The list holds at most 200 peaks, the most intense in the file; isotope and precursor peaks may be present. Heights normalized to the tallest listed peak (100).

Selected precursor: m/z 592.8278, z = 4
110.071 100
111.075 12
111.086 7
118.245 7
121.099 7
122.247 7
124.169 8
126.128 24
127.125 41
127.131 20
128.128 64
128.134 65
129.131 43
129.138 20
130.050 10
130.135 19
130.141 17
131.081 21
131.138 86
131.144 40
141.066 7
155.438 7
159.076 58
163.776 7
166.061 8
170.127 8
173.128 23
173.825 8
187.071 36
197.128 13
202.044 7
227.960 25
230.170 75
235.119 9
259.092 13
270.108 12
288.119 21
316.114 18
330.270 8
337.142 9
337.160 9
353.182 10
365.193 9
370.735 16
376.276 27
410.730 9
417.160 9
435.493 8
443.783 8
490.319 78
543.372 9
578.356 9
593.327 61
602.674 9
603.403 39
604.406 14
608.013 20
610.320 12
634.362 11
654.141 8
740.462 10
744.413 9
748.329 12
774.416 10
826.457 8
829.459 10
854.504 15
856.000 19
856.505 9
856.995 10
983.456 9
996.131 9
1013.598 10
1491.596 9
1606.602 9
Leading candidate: TGEELQAAEDK[+229.1629]INHLNK[+229.1629] [very high, 99%]
Mods: a TMT 6/10/11-plex tag on K11 and a TMT 6/10/11-plex tag on K17
Elemental formula: C96[13C]8H172N26[15N]2O34
Monoisotopic mass: 2367.2800 Da
Observed mass: 2367.282 Da
Residues the ladder does not order: T1-G2, L5-Q6, A7-I12
Ions assigned: y1 at 376.276 | y2 at 490.319 | y3 at 603.403 | y4 at 740.462 | y4++ at 370.735 | y5 at 854.504 | y11++ at 856.000 | b2 at 159.076 | b3 at 288.119 | b4 at 417.160 | b2-H2O at 141.066 | b3-H2O at 270.108 | int. GE at 187.071 | int. EE at 259.092 | int. GEE at 316.114 | int. INH at 365.193 | imm. H at 110.071 | whole tag at 230.170 | reporter at 126.128 | reporter at 127.125 | reporter at 127.131 | reporter at 128.128 | reporter at 128.134 | reporter at 129.131 | reporter at 129.138 | reporter at 130.135 | reporter at 130.141 | reporter at 131.138 | reporter at 131.144 | imm. H 13C at 111.075 | y3 13C at 604.406 | y11++ 13C at 856.505

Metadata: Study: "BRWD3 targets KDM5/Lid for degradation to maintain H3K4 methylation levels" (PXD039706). Sample organism: Drosophila melanogaster. The sample: material: embryos; time: 18-24 h after egg laying; extract: anti-HA immunoprecipitation; mixed conditions: BRWD3-HA IP and Oregon-R control IP, 3 replicates each. The proteins had been digested by trypsin. The instrument in this experiment was Orbitrap Fusion; ions were fragmented by HCD.